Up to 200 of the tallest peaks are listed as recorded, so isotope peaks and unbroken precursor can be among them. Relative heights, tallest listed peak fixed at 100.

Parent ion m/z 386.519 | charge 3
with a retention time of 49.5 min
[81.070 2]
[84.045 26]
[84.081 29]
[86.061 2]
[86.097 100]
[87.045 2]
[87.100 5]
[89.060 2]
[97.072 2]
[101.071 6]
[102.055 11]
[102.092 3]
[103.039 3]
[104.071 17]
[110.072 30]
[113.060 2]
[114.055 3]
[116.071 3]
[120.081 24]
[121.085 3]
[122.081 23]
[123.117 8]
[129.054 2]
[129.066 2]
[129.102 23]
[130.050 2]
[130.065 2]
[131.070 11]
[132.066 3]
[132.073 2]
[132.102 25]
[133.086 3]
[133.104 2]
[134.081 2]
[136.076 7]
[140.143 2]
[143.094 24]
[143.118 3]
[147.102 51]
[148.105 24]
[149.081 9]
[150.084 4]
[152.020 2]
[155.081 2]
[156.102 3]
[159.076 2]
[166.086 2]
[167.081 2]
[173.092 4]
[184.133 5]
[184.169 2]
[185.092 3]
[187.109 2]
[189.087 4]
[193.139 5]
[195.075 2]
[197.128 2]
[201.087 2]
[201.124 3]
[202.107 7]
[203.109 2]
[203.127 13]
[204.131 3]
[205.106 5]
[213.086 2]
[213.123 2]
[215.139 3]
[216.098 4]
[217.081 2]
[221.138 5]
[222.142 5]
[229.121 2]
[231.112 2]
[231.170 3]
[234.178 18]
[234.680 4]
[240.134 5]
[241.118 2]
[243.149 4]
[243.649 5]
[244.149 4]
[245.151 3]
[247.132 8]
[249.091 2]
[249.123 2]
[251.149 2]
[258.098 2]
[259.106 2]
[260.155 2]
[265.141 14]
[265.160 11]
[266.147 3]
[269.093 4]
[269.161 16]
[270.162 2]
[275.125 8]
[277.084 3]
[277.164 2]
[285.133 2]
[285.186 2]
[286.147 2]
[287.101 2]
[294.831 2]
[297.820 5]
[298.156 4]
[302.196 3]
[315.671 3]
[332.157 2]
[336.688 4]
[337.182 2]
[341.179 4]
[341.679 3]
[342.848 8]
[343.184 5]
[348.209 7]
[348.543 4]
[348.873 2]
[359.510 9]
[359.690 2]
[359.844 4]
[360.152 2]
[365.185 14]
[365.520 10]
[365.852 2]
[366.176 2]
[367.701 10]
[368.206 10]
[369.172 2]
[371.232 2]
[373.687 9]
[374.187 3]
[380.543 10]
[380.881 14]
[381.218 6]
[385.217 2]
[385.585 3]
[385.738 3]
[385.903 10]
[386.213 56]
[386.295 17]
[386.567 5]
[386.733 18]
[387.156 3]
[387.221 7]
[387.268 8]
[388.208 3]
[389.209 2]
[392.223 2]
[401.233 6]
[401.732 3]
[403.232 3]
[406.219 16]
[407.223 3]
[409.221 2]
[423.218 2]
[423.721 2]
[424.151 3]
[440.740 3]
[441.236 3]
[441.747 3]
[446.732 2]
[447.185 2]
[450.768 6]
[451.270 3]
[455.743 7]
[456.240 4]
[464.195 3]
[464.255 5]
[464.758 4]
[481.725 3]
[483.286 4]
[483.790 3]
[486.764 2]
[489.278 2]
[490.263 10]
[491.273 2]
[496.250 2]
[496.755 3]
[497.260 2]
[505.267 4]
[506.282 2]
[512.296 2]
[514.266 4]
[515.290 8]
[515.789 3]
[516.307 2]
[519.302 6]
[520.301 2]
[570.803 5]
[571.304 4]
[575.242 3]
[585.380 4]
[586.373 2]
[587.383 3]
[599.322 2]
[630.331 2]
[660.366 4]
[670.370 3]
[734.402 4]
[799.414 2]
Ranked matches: {"M[+15.9949]EFSQIHHL": "secure, 99%"}
PTMs: oxidation on M1 | Molecular formula: C51H76N14O15S | Explained intensity: 29% | Protein match: Zinc finger protein 710 (ZNF710, Q8N1W2) | Location: 470-478 | Protein's organism: Homo sapiens | Observed mass: 1156.535 Da
Explained peaks: immonium E-H2O 84.045 | immonium L/I 86.097 | immonium L/I 13C 87.100 | immonium Q 101.071 | immonium E 102.055 | immonium H 110.072 | immonium F 120.081 | immonium F 13C 121.085 | y1 132.102 | y1 13C 133.104 | b2-CH4SO 213.086 | a2 249.091 | y2-H2O 251.149 | y4++ 260.155 | y2 269.161 | y2 13C 270.162 | b2 277.084 | y5-NH3++ 315.671 | b3-CH4SO 360.152 | precursor-CH4SO+++ 365.185 | precursor-CH4SO+++ 13C 365.520 | precursor-CH4SO+++ 13C2 365.852 | y6++ 367.701 | y3-H2O 388.208 | y3 406.219 | y3 13C 407.223 | b3 424.151 | y7++ 441.236 | b4-CH4SO 447.185 | y8-H2O++ 496.755 | y8-H2O++ 13C 497.260 | y4 519.302 | y4 13C 520.301 | b5-CH4SO 575.242 | y5-NH3 630.331 | y6 734.402

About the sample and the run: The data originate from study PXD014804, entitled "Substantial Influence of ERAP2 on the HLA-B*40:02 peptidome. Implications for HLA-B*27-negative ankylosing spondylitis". The specimen is from Homo sapiens. Conditions of this sample: strain: HMy2.C1R transfected with HLA-B*40:02; material: B lymphoblastoid cells; extract: HLA class I-bound peptides (W6/32 immunoaffinity, acid elution). The peptides were measured without protease digestion. Which instrument and fragmentation? Q Exactive and HCD.